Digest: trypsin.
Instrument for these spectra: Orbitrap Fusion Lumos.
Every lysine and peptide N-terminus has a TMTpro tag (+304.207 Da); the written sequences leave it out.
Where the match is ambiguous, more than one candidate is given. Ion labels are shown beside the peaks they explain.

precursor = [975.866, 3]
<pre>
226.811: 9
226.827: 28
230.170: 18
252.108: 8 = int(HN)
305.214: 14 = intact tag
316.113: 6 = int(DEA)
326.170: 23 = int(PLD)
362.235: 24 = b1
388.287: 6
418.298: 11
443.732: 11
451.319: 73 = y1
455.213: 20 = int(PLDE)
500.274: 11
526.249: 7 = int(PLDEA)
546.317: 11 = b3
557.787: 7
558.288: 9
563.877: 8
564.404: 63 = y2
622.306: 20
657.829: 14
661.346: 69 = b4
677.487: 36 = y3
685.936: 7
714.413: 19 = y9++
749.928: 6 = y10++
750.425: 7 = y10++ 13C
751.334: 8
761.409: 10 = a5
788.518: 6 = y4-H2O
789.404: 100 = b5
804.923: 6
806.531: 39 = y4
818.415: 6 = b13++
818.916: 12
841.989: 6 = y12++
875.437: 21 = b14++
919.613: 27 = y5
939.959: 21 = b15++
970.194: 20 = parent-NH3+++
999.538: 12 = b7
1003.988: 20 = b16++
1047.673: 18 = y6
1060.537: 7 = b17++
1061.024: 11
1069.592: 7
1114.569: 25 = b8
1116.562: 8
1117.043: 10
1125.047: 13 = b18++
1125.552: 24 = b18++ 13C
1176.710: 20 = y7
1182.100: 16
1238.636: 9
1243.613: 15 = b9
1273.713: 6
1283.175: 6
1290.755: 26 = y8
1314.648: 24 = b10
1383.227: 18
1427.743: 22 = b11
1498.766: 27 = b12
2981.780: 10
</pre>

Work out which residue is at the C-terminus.
Lysine, symbol K.

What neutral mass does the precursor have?
That works out to 2924.576 Da: (m/z − 1.00728) × 3.

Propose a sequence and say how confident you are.
GPSDQPLDEALAHNEQLEILK (confident)

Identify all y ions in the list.
y1, y2, y3, y4, y5, y6, y7, y8, y9, y10 and y12.